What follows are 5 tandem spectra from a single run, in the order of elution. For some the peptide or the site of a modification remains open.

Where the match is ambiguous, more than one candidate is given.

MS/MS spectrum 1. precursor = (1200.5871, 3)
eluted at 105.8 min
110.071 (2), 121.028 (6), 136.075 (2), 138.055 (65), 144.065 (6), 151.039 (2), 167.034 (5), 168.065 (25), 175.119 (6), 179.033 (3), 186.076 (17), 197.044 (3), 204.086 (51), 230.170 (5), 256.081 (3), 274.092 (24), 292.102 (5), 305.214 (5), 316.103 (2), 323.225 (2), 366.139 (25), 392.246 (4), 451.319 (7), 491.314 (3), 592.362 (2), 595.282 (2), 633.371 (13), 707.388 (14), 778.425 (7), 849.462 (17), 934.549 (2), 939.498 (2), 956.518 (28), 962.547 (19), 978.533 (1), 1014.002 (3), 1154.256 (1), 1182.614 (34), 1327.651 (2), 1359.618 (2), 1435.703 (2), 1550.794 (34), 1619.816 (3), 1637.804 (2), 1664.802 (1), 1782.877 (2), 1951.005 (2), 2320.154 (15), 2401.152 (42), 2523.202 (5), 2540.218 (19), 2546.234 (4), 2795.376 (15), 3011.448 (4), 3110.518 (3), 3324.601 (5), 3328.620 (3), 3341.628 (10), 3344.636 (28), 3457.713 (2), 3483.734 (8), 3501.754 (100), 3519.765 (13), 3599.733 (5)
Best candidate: (+304.21)-SVTDAALPGQSSGPFYS(+79.97)PRDPEPPEPLTFR
Match probability: 0.98
Calculated mass: 3598.7306 Da
Error: +2.5 ppm
From protein: Protein bassoon (Bsn, O88778)
Taxon: Rattus norvegicus
Ions assigned:
110.071 (2) (none), 121.028 (6) (none), 136.075 (2) (Imm-Y), 138.055 (65) (none), 144.065 (6) (none), 151.039 (2) (none), 167.034 (5) (none), 168.065 (25) (none), 175.119 (6) (y(1)), 179.033 (3) (none), 186.076 (17) (none), 197.044 (3) (none), 204.086 (51) (none), 230.170 (5) (none), 256.081 (3) (none), 274.092 (24) (none), 292.102 (5) (none), 305.214 (5) (cleaved tag), 316.103 (2) (none), 323.225 (2) (none), 366.139 (25) (none), 392.246 (4) (b(1)), 451.319 (7) (none), 491.314 (3) (b(2)), 592.362 (2) (b(3)), 595.282 (2) (int(PRDPE)), 633.371 (13) (y(5)), 707.388 (14) (b(4)), 778.425 (7) (b(5)), 849.462 (17) (b(6)), 934.549 (2) (a(7)), 939.498 (2) (y(8)-NH3), 956.518 (28) (y(8)), 962.547 (19) (b(7)), 978.533 (1) (none), 1014.002 (3) (y(17)-H3PO4^2), 1154.256 (1) (none), 1182.614 (34) (y(10)), 1327.651 (2) (none), 1359.618 (2) (none), 1435.703 (2) (none), 1550.794 (34) (y(13)), 1619.816 (3) (y(14)-H3PO4), 1637.804 (2) (none), 1664.802 (1) (none), 1782.877 (2) (y(15)-H3PO4), 1951.005 (2) (none), 2320.154 (15) (b(20)-H3PO4), 2401.152 (42) (none), 2523.202 (5) (none), 2540.218 (19) (y(23)-H3PO4), 2546.234 (4) (b(22)-H3PO4), 2795.376 (15) (y(26)-H3PO4), 3011.448 (4) (y(28)-H3PO4), 3110.518 (3) (y(29)-H3PO4), 3324.601 (5) (none), 3328.620 (3) (none), 3341.628 (10) (none), 3344.636 (28) (none), 3457.713 (2) (none), 3483.734 (8) (none), 3501.754 (100) (none), 3519.765 (13) (none), 3599.733 (5) (prec)

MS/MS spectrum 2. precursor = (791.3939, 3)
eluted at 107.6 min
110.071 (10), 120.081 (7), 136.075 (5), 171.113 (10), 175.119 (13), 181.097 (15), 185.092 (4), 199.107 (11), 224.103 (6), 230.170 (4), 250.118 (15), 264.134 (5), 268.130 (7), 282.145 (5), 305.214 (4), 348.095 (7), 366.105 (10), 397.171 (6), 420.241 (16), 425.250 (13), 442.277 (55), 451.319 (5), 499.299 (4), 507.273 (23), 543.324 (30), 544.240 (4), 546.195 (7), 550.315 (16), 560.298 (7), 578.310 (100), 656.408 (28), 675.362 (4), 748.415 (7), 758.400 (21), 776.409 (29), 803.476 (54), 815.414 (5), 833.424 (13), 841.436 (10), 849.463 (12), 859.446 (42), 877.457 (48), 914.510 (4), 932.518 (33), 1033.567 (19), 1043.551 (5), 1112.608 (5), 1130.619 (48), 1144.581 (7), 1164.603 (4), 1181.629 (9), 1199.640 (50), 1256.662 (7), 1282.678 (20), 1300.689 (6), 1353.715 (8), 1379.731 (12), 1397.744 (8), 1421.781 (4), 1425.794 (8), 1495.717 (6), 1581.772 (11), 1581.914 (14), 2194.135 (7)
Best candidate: (+304.21)-DSAPTTPTS(+79.97)PTEFLTPGLR
Match probability: 0.95
Calculated mass: 2371.1633 Da
Error: -1.4 ppm
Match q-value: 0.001
From protein: Sacsin (Sacs, D4A1D3)
Taxon: Rattus norvegicus
Ions assigned:
110.071 (10) (none), 120.081 (7) (Imm-F), 136.075 (5) (none), 171.113 (10) (int(GL)), 175.119 (13) (y(1)), 181.097 (15) (int(PT-H2O)), 185.092 (4) (none), 199.107 (11) (int(PT)), 224.103 (6) (none), 230.170 (4) (none), 250.118 (15) (none), 264.134 (5) (none), 268.130 (7) (none), 282.145 (5) (none), 305.214 (4) (cleaved tag), 348.095 (7) (int(PTS(+79.97)-H2O)), 366.105 (10) (int(PTS(+79.97))), 397.171 (6) (none), 420.241 (16) (b(1)), 425.250 (13) (y(4)-NH3), 442.277 (55) (y(4)), 451.319 (5) (none), 499.299 (4) (none), 507.273 (23) (b(2)), 543.324 (30) (y(5)), 544.240 (4) (none), 546.195 (7) (none), 550.315 (16) (a(3)), 560.298 (7) (b(3)-H2O), 578.310 (100) (b(3)), 656.408 (28) (y(6)), 675.362 (4) (b(4)), 748.415 (7) (a(5)), 758.400 (21) (b(5)-H2O), 776.409 (29) (b(5)), 803.476 (54) (y(7)), 815.414 (5) (none), 833.424 (13) (none), 841.436 (10) (none), 849.463 (12) (a(6)), 859.446 (42) (b(6)-H2O), 877.457 (48) (b(6)), 914.510 (4) (y(8)-H2O), 932.518 (33) (y(8)), 1033.567 (19) (y(9)), 1043.551 (5) (none), 1112.608 (5) (y(10)-H2O), 1130.619 (48) (y(10)), 1144.581 (7) (b(9)-H3PO4), 1164.603 (4) (none), 1181.629 (9) (none), 1199.640 (50) (y(11)-H3PO4), 1256.662 (7) (none), 1282.678 (20) (none), 1300.689 (6) (y(12)-H3PO4), 1353.715 (8) (none), 1379.731 (12) (none), 1397.744 (8) (y(13)-H3PO4), 1421.781 (4) (none), 1425.794 (8) (none), 1495.717 (6) (y(13)), 1581.772 (11) (none), 1581.914 (14) (none), 2194.135 (7) (none)

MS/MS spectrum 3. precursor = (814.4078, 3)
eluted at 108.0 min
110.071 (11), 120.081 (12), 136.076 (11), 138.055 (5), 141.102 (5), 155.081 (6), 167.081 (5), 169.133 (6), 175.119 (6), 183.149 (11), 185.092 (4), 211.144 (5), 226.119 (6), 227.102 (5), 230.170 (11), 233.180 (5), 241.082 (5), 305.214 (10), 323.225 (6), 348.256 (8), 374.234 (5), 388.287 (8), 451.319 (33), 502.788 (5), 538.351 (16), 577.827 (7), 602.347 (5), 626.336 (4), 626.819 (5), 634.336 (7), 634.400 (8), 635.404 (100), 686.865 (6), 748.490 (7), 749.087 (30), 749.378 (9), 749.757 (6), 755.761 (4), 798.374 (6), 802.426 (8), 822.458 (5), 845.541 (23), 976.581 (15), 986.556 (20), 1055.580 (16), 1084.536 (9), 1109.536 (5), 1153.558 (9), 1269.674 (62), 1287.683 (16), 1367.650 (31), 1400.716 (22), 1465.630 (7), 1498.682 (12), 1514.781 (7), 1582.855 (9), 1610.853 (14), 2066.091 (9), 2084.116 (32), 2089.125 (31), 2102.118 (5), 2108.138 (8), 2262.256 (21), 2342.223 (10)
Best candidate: (+304.21)-S(+79.97)LDRLDS(+79.97)VDMPLPSK(+304.21)
Match probability: 0.99
Calculated mass: 2440.1971 Da
Error: +1.8 ppm
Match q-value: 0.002
From protein: Disks large-associated protein 4 (Dlgap4, P97839)
Taxon: Rattus norvegicus
Ions assigned:
110.071 (11) (none), 120.081 (12) (none), 136.076 (11) (none), 138.055 (5) (none), 141.102 (5) (none), 155.081 (6) (none), 167.081 (5) (none), 169.133 (6) (none), 175.119 (6) (none), 183.149 (11) (none), 185.092 (4) (none), 211.144 (5) (none), 226.119 (6) (none), 227.102 (5) (none), 230.170 (11) (none), 233.180 (5) (none), 241.082 (5) (none), 305.214 (10) (cleaved tag), 323.225 (6) (none), 348.256 (8) (none), 374.234 (5) (none), 388.287 (8) (none), 451.319 (33) (y(1)), 502.788 (5) (none), 538.351 (16) (y(2)), 577.827 (7) (none), 602.347 (5) (b(3)-H3PO4), 626.336 (4) (none), 626.819 (5) (b(8)-H3PO4^2), 634.336 (7) (none), 634.400 (8) (none), 635.404 (100) (y(3)), 686.865 (6) (none), 748.490 (7) (y(4)), 749.087 (30) (none), 749.378 (9) (none), 749.757 (6) (none), 755.761 (4) (none), 798.374 (6) (b(11)-H3PO4^2), 802.426 (8) (none), 822.458 (5) (y(12)-H3PO4^2), 845.541 (23) (y(5)), 976.581 (15) (y(6)), 986.556 (20) (b(6)-H3PO4), 1055.580 (16) (none), 1084.536 (9) (b(6)), 1109.536 (5) (none), 1153.558 (9) (b(7)-H3PO4), 1269.674 (62) (none), 1287.683 (16) (none), 1367.650 (31) (b(9)-H3PO4), 1400.716 (22) (none), 1465.630 (7) (b(9)), 1498.682 (12) (b(10)-H3PO4), 1514.781 (7) (none), 1582.855 (9) (none), 1610.853 (14) (none), 2066.091 (9) (none), 2084.116 (32) (none), 2089.125 (31) (none), 2102.118 (5) (none), 2108.138 (8) (none), 2262.256 (21) (none), 2342.223 (10) (none)

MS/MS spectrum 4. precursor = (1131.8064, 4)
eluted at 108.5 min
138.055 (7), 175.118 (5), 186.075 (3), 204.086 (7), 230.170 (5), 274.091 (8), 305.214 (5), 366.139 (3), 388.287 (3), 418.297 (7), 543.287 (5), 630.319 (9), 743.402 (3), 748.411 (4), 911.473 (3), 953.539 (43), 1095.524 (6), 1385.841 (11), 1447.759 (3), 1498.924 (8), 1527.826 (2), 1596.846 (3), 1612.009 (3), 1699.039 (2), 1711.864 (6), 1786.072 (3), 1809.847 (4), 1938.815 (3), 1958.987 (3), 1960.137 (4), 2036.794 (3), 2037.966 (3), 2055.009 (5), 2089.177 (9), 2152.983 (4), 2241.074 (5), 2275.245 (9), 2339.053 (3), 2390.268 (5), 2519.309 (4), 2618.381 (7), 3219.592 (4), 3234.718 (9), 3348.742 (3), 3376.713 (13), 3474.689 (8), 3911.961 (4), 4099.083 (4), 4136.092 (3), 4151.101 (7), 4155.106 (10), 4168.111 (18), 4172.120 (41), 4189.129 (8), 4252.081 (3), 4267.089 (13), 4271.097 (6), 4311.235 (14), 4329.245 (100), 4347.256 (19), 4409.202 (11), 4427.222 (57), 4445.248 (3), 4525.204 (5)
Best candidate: (+304.21)-ISENYS(+79.97)DK(+304.21)S(+79.97)DVENADESSSSILK(+304.21)PLISPAAER
Match probability: 0.99
Calculated mass: 4523.2179 Da
Error: -4.7 ppm
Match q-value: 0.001
From protein: Electrogenic sodium bicarbonate cotransporter 1 (Slc4a4, Q9JI66)
Taxon: Rattus norvegicus
Ions assigned:
138.055 (7) (none), 175.118 (5) (y(1)), 186.075 (3) (none), 204.086 (7) (none), 230.170 (5) (none), 274.091 (8) (none), 305.214 (5) (cleaved tag), 366.139 (3) (none), 388.287 (3) (none), 418.297 (7) (b(1)), 543.287 (5) (y(5)), 630.319 (9) (y(6)), 743.402 (3) (y(7)), 748.411 (4) (b(4)), 911.473 (3) (b(5)), 953.539 (43) (y(9)), 1095.524 (6) (b(7)-H3PO4), 1385.841 (11) (y(10)), 1447.759 (3) (none), 1498.924 (8) (y(11)), 1527.826 (2) (b(8)-H3PO4), 1596.846 (3) (none), 1612.009 (3) (y(12)), 1699.039 (2) (y(13)), 1711.864 (6) (none), 1786.072 (3) (y(14)), 1809.847 (4) (b(10)-H3PO4), 1938.815 (3) (none), 1958.987 (3) (none), 1960.137 (4) (y(16)), 2036.794 (3) (none), 2037.966 (3) (b(12)-H3PO4), 2055.009 (5) (none), 2089.177 (9) (y(17)), 2152.983 (4) (none), 2241.074 (5) (none), 2275.245 (9) (y(19)), 2339.053 (3) (none), 2390.268 (5) (none), 2519.309 (4) (none), 2618.381 (7) (none), 3219.592 (4) (none), 3234.718 (9) (none), 3348.742 (3) (y(26)-H3PO4), 3376.713 (13) (none), 3474.689 (8) (none), 3911.961 (4) (none), 4099.083 (4) (none), 4136.092 (3) (none), 4151.101 (7) (none), 4155.106 (10) (none), 4168.111 (18) (none), 4172.120 (41) (none), 4189.129 (8) (none), 4252.081 (3) (none), 4267.089 (13) (none), 4271.097 (6) (none), 4311.235 (14) (none), 4329.245 (100) (none), 4347.256 (19) (none), 4409.202 (11) (none), 4427.222 (57) (none), 4445.248 (3) (none), 4525.204 (5) (none)

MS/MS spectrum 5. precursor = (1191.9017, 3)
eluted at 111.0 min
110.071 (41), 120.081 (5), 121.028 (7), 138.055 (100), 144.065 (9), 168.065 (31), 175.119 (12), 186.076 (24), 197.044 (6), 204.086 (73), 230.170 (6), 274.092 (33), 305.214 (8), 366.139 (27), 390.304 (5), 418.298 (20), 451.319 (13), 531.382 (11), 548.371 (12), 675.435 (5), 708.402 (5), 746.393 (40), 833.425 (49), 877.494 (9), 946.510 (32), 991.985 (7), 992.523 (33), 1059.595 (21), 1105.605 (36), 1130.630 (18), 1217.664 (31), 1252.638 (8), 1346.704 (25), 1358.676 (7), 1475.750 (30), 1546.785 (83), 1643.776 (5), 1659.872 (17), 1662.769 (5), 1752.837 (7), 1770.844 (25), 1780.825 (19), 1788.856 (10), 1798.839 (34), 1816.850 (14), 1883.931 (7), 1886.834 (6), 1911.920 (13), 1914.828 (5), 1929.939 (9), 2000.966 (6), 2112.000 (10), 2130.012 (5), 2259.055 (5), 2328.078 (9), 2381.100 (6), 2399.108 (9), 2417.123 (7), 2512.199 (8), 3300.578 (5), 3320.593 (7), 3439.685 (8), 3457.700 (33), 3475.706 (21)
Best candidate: (+304.21)-LLGSSDDLSS(+79.97)DSESHIAEESALLSPQQAFR
Match probability: 0.45
Next best: (+304.21)-LLGSSDDLSSDS(+79.97)ESHIAEESALLSPQQAFR, probability 0.30; (+304.21)-LLGSSDDLS(+79.97)SDSESHIAEESALLSPQQAFR, probability 0.15; (+304.21)-LLGSSDDLSSDSES(+79.97)HIAEESALLSPQQAFR, probability 0.10
Same sequence; the site is what is uncertain.
From protein: TBC1 domain family member 1 (Tbc1d1, A0A8I5ZMX5)
Taxon: Rattus norvegicus
Ions assigned (top candidate):
110.071 (41) (Imm-H), 120.081 (5) (Imm-F), 121.028 (7) (none), 138.055 (100) (none), 144.065 (9) (none), 168.065 (31) (none), 175.119 (12) (y(1)), 186.076 (24) (none), 197.044 (6) (none), 204.086 (73) (none), 230.170 (6) (none), 274.092 (33) (none), 305.214 (8) (cleaved tag), 366.139 (27) (none), 390.304 (5) (a(1)), 418.298 (20) (b(1)), 451.319 (13) (none), 531.382 (11) (b(2)), 548.371 (12) (none), 675.435 (5) (b(4)), 708.402 (5) (none), 746.393 (40) (y(6)), 833.425 (49) (y(7)), 877.494 (9) (b(6)), 946.510 (32) (y(8)), 991.985 (7) (none), 992.523 (33) (b(7)), 1059.595 (21) (y(9)), 1105.605 (36) (b(8)), 1130.630 (18) (y(10)), 1217.664 (31) (y(11)), 1252.638 (8) (none), 1346.704 (25) (y(12)), 1358.676 (7) (none), 1475.750 (30) (y(13)), 1546.785 (83) (y(14)), 1643.776 (5) (none), 1659.872 (17) (y(15)), 1662.769 (5) (none), 1752.837 (7) (none), 1770.844 (25) (none), 1780.825 (19) (none), 1788.856 (10) (none), 1798.839 (34) (none), 1816.850 (14) (b(15)-H3PO4), 1883.931 (7) (none), 1886.834 (6) (a(15)), 1911.920 (13) (none), 1914.828 (5) (b(15)), 1929.939 (9) (b(16)-H3PO4), 2000.966 (6) (b(17)-H3PO4), 2112.000 (10) (none), 2130.012 (5) (b(18)-H3PO4), 2259.055 (5) (b(19)-H3PO4), 2328.078 (9) (none), 2381.100 (6) (none), 2399.108 (9) (none), 2417.123 (7) (b(21)-H3PO4), 2512.199 (8) (none), 3300.578 (5) (none), 3320.593 (7) (none), 3439.685 (8) (none), 3457.700 (33) (none), 3475.706 (21) (none)

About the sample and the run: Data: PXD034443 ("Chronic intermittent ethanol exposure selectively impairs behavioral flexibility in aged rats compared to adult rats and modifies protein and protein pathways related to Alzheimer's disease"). Taxon: Rattus norvegicus. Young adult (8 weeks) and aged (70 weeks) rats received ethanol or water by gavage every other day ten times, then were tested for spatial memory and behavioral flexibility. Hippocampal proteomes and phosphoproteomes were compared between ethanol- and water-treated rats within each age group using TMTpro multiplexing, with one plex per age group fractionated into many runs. Experimental condition: material: hippocampus; time: aged (70 weeks old at start); extract: phosphopeptide enrichment; tmt mix: ethanol gavage and water gavage rats; fraction: 11. The proteins had been digested by trypsin. Recorded on Q Exactive HF.